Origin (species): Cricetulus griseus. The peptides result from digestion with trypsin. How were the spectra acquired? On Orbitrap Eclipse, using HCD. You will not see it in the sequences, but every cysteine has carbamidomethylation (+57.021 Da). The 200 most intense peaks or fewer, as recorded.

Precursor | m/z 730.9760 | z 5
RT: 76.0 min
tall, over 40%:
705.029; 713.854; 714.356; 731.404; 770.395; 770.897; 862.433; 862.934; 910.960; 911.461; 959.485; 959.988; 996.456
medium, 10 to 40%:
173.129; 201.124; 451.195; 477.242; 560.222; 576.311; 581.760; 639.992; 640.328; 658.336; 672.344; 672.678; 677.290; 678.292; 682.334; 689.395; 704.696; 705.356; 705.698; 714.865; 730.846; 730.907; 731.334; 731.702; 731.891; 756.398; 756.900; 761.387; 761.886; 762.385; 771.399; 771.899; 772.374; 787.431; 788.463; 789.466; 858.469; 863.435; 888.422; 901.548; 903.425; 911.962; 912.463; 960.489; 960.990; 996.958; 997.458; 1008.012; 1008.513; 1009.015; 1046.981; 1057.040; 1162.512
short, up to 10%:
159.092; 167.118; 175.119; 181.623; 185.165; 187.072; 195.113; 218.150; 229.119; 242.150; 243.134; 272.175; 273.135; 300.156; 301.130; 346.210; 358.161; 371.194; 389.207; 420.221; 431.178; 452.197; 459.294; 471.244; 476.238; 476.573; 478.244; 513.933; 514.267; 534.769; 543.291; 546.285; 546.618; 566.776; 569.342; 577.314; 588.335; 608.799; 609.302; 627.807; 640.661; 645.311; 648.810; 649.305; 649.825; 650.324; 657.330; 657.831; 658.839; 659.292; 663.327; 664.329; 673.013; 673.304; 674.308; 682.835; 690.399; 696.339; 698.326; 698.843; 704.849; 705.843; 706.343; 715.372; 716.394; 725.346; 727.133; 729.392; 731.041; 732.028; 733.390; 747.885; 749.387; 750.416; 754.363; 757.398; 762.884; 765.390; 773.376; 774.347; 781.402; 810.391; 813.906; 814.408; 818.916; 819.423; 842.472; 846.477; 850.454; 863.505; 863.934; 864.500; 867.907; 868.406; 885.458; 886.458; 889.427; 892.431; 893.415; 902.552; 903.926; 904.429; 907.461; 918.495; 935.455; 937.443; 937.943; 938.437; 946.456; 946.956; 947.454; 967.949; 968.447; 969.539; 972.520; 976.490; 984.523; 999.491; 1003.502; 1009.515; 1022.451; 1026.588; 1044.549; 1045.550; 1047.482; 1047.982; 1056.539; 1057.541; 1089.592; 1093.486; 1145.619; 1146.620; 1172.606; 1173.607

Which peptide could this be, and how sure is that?
(ac)-AAEHPEPPKGELQLPPPPPPGHYGAWAAQELQAK
Probability: 99%

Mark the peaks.
159.092 [immonium W], 167.118 [int(PP-CO)], 187.072 [int(GE)], 195.113 [int(PP)], 201.124 [y(2)-NH3], 218.150 [y(2)], 242.150 [int(LQ)], 243.134 [int(EL)], 273.135 [int(HY-CO)], 300.156 [int(GEL)], 301.130 [int(HY)], 346.210 [y(3)], 371.194 [int(ELQ)], 451.195 [b(4)], 452.197 [b(4) isotope], 459.294 [y(4)], 476.238 [b(13)+++], 476.573 [b(13)+++ isotope], 513.933 [b(14)+++], 514.267 [b(14)+++ isotope], 543.291 [int(PPPPPG)], 546.285 [b(15)+++], 546.618 [b(15)+++ isotope], 588.335 [y(5)], 639.992 [y(18)+++], 640.328 [y(18)+++ isotope], 640.661 [y(18)+++ 2nd isotope], 649.825 [b(12)++], 650.324 [b(12)++ isotope], 672.344 [y(19)+++], 672.678 [y(19)+++ isotope], 673.013 [y(19)+++ 2nd isotope], 677.290 [b(6)], 678.292 [b(6) isotope], 704.696 [y(20)+++], 704.849 [b(13)-H2O++], 705.029 [y(20)+++ isotope], 713.854 [b(13)++], 714.356 [b(13)++ isotope], 716.394 [y(6)], 761.387 [b(14)-H2O++], 761.886 [b(14)-H2O++ isotope], 762.385 [b(14)-H2O++ 2nd isotope], 762.884 [b(14)-H2O++ 3rd isotope], 770.395 [b(14)++], 770.897 [b(14)++ isotope], 771.399 [b(14)++ 2nd isotope], 771.899 [b(14)++ 3rd isotope], 774.347 [b(7)], 787.431 [y(7)], 813.906 [y(15)++], 814.408 [y(15)++ isotope], 818.916 [b(15)++], 819.423 [b(15)++ isotope], 858.469 [y(8)], 862.433 [y(16)++], 862.934 [y(16)++ isotope], 863.435 [y(16)++ 2nd isotope], 863.934 [y(16)++ 3rd isotope], 907.461 [b(17)-NH3++], 910.960 [y(17)++], 911.461 [y(17)++ isotope], 911.962 [y(17)++ 2nd isotope], 912.463 [y(17)++ 3rd isotope], 959.485 [y(18)++], 959.988 [y(18)++ isotope], 960.489 [y(18)++ 2nd isotope], 960.990 [y(18)++ 3rd isotope], 999.491 [b(9)], 1008.012 [y(19)++], 1008.513 [y(19)++ isotope], 1009.015 [y(19)++ 2nd isotope], 1009.515 [y(19)++ 3rd isotope], 1044.549 [y(9)], 1045.550 [y(9) isotope], 1056.539 [y(20)++], 1057.040 [y(20)++ isotope], 1057.541 [y(20)++ 2nd isotope], 1172.606 [y(11)], 1173.607 [y(11) isotope]

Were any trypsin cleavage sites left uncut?
1 left uncut: after K9.

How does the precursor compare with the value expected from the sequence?
The calculated value is m/z 730.9736, and the resulting error is +3.2 ppm.